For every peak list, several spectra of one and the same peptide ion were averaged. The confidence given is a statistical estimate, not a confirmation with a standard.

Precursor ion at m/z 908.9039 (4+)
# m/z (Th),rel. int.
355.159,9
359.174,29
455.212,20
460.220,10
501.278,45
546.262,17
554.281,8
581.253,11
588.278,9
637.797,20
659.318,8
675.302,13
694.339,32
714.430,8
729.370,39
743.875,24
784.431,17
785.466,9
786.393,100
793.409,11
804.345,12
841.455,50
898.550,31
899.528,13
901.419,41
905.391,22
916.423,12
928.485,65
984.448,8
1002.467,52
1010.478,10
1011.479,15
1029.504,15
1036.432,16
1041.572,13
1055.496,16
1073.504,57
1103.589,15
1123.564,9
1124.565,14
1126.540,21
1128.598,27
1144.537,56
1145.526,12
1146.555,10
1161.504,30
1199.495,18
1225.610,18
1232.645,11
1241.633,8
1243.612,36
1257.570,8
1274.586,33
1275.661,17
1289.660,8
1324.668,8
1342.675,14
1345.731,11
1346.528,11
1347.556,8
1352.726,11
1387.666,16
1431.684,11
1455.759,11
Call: AALNADC(+57.02)DGQAGLQELAGN(+0.98)ATMLFYMTEEGQEGR
Reliability: weak, 45%
Next best: AALN(+0.98)ADC(+57.02)DGQAGLQELAGNATMLFYMTEEGQEGR - very weak, 15%; another sequence or form - weak, 40%
Fragment annotation (top candidate): [(546.26, "y5"), (675.30, "y6"), (804.35, "y7"), (905.39, "y8"), (1036.43, "y9"), (1199.50, "y10")]

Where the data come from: Sample origin: Escherichia coli. Fragmentation mode: HCD.